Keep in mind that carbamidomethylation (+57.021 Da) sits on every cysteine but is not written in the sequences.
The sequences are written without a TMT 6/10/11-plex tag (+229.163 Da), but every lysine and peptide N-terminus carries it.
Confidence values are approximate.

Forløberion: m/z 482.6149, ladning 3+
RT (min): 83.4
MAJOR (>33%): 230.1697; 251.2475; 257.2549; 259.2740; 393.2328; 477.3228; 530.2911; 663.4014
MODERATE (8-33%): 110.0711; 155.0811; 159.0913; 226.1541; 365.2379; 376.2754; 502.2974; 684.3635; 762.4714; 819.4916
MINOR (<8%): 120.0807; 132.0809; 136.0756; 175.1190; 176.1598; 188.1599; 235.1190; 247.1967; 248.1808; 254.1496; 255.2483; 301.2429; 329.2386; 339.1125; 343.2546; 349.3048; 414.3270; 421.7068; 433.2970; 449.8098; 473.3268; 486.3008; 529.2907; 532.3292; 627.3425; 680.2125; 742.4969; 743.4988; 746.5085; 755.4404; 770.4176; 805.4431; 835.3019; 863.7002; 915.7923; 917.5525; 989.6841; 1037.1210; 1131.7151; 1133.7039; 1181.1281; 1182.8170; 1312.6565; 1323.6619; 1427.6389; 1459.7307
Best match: YHPGVWTK (0.99)
Modifications: only the fixed ones; Chemical formula: C64[13C]8H106N14[15N]2O15; Mass error: -0.3 ppm; Intensity explained: 64%; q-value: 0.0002; Taxon: Mytilus galloprovincialis; Measured neutral mass: 1444.823 Da
Fragment annotation:
376.2754 → y1
477.3228 → y2
663.4014 → y3
762.4714 → y4
819.4916 → y5
393.2328 → b1
530.2911 → b2
627.3425 → b3
684.3635 → b4
365.2379 → a1
502.2974 → a2
155.0811 → int. PG
235.1190 → int. HP
254.1496 → int. PGV
110.0711 → Imm-H
136.0756 → Imm-Y
159.0913 → Imm-W
230.1697 → tag ion

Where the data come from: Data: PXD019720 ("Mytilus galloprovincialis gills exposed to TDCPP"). Species: Mytilus galloprovincialis. Recorded for this sample: run type: fraction series; material: gills; mixed conditions: control, solvent control (acetone) and TDCPP 10 µg/L at 7 and 28 days; extract: high pH reversed-phase peptide fraction; fraction: fraction 7. Digestion was done with trypsin. The mass spectrometer was LTQ Orbitrap Elite.